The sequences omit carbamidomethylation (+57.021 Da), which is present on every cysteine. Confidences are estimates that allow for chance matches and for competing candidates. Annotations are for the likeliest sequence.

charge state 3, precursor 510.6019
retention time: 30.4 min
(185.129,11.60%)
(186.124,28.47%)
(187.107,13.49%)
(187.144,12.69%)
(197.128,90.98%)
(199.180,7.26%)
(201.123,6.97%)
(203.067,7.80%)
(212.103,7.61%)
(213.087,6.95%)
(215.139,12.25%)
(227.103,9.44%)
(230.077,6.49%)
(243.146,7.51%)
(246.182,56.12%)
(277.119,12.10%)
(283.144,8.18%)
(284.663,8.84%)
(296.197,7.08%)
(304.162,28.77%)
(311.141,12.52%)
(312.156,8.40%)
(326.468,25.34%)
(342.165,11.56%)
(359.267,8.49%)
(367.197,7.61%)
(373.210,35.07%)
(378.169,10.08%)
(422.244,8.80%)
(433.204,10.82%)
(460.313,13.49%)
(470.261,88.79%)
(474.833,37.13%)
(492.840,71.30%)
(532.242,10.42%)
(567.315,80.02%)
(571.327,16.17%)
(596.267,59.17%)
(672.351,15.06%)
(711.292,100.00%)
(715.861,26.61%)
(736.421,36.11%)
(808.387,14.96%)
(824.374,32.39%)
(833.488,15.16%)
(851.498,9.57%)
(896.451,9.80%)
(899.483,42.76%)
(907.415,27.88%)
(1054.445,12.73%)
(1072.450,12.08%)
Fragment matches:
246.182,y2 +VK
359.267,y3 +L
460.313,y4 +T
736.421,y6 +FE
899.483,y7 +Y
571.327,y10^2+ +GGK
672.351,y12^2+ +SD
715.861,y13^2+ +S
187.107,b2 +VS
Interpretation: VSSDGGKYFETLVK (secure)
PTMs: none
Molecular formula: C69H108N16O23
Bonds covered: 8 of 13
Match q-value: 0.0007
Precursor neutral mass: 1528.784 Da
Order not fixed by the main ion series: S3-D4, G5-K7, F9-E10, V13-K14
Another precursor seems to contribute: KPPNLSITIPPPEK, charge 3, m/z 510.97; its peaks: y3 373.210, y4 470.261, y5 567.315, b8 851.498

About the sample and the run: Digestion: trypsin. Fragmentation was carried out by HCD, with Q Exactive as the instrument.